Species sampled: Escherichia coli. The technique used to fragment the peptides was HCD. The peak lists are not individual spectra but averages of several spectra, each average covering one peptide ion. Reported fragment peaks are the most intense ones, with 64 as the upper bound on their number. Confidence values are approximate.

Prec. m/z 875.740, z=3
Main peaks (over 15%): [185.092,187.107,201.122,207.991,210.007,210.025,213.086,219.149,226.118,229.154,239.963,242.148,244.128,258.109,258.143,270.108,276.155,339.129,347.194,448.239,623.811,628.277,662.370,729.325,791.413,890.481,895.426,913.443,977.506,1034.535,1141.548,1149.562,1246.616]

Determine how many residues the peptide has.
Residues: 23.

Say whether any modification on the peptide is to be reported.
Yes, the peptide is modified: cysteinylation on C11.

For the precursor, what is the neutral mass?
Mass (neutral) 2624.198 Da, computed as (m/z − 1.00728) × 3.

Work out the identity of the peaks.
187.107 int SV, 219.149 a2, 226.118 int GSV-H2O, 244.128 int GSV, 258.143 y2-H2O, 276.155 y2, 347.194 y3, 448.239 y4, 628.277 b5, 662.370 y6, 729.325 b6, 791.413 y7, 890.481 y8, 895.426 b8-H2O, 913.443 b8, 977.506 y9, 1034.535 y10, 1141.548 b10, 1149.562 y11

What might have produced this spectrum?
FVDEHTLALDC[+119.0041]LDGSVETLTAEK
Estimated probability: 0.99

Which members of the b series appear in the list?
b5, b6, b8 and b10.

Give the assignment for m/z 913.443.
m/z 913.443, ion b8, the first 8 residues (FVDEHTLA), charge 1+.

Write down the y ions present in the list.
y2, y3, y4, y6, y7, y8, y9, y10 and y11.